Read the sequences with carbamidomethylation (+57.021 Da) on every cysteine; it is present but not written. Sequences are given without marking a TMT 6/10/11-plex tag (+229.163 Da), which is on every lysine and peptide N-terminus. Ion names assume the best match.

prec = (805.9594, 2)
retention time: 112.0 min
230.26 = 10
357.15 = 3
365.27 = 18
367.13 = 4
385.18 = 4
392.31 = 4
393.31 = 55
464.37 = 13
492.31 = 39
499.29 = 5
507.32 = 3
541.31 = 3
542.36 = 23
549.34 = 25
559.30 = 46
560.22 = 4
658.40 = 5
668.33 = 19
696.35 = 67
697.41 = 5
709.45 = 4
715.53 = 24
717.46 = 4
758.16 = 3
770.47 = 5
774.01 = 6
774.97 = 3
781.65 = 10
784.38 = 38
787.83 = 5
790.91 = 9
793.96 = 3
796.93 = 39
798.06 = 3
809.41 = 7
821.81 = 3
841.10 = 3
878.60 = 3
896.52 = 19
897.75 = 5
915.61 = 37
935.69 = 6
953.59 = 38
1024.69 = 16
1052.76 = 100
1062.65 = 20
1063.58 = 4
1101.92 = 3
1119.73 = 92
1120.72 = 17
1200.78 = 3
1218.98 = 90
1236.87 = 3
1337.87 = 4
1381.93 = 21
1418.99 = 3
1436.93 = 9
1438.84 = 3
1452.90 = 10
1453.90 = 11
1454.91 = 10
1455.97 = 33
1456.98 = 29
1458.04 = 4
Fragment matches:
| m/z | ion |
|---|---|
| 559.30 | y(5) |
| 658.40 | y(6) +V |
| 715.53 | y(7) +G |
| 915.61 | y(9) +IS |
| 1062.65 | y(10) +F |
| 1119.73 | y(11) +G |
| 1218.98 | y(12) +V |
| 393.31 | b(1) +Y |
| 492.31 | b(2) +V |
| 549.34 | b(3) +G |
| 696.35 | b(4) +F |
| 809.41 | b(5) +I |
| 896.52 | b(6) +S |
| 953.59 | b(7) +G |
| 1052.76 | b(8) +V |
| 1236.87 | b(10) +PS |
| 1337.87 | b(11) +T |
| 1436.93 | b(12) +V |
| 541.31 | y(5)-H2O |
| 542.36 | y(5)-NH3 |
| 1200.78 | y(12)-H2O |
| 878.60 | b(6)-H2O |
| 935.69 | b(7)-H2O |
| 1418.99 | b(12)-H2O |
| 365.27 | a(1) |
| 464.37 | a(2) |
| 668.33 | a(4) |
| 781.65 | a(5) |
| 1024.69 | a(8) |
| 796.93 | precursor-H2O^2 |
| 560.22 | y(5) iso1 |
| 1063.58 | y(10) iso1 |
| 1120.72 | y(11) iso1 |
Proposed sequence: YVGFISGVPSTVR (prob. 99%)
Mods: only the fixed ones
Elemental formula: C72[13C]4H120N17[15N]O20
Calculated mass: 1609.9031 Da
Precursor error: +0.7 ppm
Intensity explained: 77%
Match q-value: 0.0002
Precursor neutral mass: 1609.904 Da

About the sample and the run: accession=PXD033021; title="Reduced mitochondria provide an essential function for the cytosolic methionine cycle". Organism of origin: Paratrimastix pyriformis. The sample: material: cells; tmt channels: differential centrifugation subcellular fractions (LOPIT). The enzyme used for digestion was trypsin. Spectra were recorded on Orbitrap Fusion using CID fragmentation. The fragment scans are low resolution (about ±0.5 m/z).